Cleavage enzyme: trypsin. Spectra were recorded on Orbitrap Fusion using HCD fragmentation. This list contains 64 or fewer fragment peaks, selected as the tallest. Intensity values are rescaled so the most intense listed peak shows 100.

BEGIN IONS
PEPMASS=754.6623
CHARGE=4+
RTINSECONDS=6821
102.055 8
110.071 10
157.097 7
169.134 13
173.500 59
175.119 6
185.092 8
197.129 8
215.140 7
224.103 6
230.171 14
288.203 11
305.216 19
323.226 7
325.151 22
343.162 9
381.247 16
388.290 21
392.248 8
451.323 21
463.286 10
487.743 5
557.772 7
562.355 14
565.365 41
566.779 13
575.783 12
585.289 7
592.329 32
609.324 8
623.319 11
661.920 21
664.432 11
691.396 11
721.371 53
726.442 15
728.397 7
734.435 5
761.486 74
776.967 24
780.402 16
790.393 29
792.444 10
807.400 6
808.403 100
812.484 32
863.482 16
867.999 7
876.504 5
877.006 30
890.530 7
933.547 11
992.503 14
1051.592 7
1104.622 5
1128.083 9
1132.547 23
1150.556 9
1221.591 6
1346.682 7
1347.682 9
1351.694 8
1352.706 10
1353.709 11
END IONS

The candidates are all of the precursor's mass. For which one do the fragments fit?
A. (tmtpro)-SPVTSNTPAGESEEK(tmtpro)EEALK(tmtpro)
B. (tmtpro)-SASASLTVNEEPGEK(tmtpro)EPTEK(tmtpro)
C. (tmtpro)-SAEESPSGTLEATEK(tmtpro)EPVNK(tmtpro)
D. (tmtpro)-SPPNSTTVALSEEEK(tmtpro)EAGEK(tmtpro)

Answer: C

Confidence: confident
Fragment annotation:
y1 451.32
y2 565.37
y3 664.43
y4 761.49
y4^2 381.25
y5 890.53
y6^2 661.92
y7^2 726.44
y8^2 776.97
y9^2 812.48
y10^2 877.01
y11^2 933.55
y15^2 1104.62
b1 392.25
b2 463.29
b3 592.33
b4 721.37
b5 808.40
b9 1150.56
b16^2 1128.08
y10-18^2 868.00
b5-18 790.39
b9-18 1132.55
int SP-28 157.10
int PV-28 169.13
int SP 185.09
int PV 197.13
int TL 215.14
int PSGT 343.16
int EK(tmtpro) 562.36
int PSGTLE 585.29
int EK(tmtpro)E 691.40
int ATEK(tmtpro) 734.44
int TEK(tmtpro)E 792.44
Imm-E 102.06
whole tag 305.22